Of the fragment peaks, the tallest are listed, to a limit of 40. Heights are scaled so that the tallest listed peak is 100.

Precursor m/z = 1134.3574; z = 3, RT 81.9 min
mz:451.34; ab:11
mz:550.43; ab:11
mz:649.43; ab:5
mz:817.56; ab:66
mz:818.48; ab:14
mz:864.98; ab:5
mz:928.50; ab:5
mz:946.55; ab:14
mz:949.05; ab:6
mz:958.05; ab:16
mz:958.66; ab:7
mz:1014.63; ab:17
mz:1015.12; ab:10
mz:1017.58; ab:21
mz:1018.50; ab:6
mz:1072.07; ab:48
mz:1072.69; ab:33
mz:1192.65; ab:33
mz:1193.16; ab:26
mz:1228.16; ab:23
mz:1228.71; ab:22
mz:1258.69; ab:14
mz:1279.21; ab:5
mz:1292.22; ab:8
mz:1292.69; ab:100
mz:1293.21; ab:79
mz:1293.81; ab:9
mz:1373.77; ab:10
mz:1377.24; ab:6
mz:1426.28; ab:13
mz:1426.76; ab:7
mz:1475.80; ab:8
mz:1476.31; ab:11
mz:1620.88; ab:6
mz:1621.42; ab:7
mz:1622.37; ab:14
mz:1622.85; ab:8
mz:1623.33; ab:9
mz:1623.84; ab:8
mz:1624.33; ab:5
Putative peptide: [TMTpro]-K[TMTpro]K[TMTpro]PEGIYSVIDLQAEPAVVK[TMTpro], confident, 99%
Elemental formula: C132[13C]28H266N28[15N]8O42
Calculated monoisotopic mass: 3400.0488 Da
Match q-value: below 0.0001
Protein: Small ribosomal subunit protein bS6 (rpsF, A0ABY3WY54)
Taxon: Streptomyces formicae
Annotation:
mz,ion
451.34,y1
550.43,y2
649.43,y3
817.56,y5
946.55,y6
1017.58,y7
1258.69,y9
1373.77,y10
864.98,b7++
958.05,b9++
1014.63,b10++
1072.07,b11++
1192.65,b13++
1228.16,b14++
1292.69,b15++
1377.24,b17++
1426.28,b18++
1476.31,b19++
928.50,y6-H2O
818.48,y5 isotope
1018.50,y7 isotope

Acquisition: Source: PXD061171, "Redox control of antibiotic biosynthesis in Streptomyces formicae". Derived from Streptomyces formicae. The sample: material: whole-cell biomass; medium: SFM agar; time: 5 days growth. Proteolytic enzyme: trypsin. Instrument used: Orbitrap Eclipse. Fragmentation used: CID. Low-resolution MS/MS; allow 0.5 m/z on fragment masses.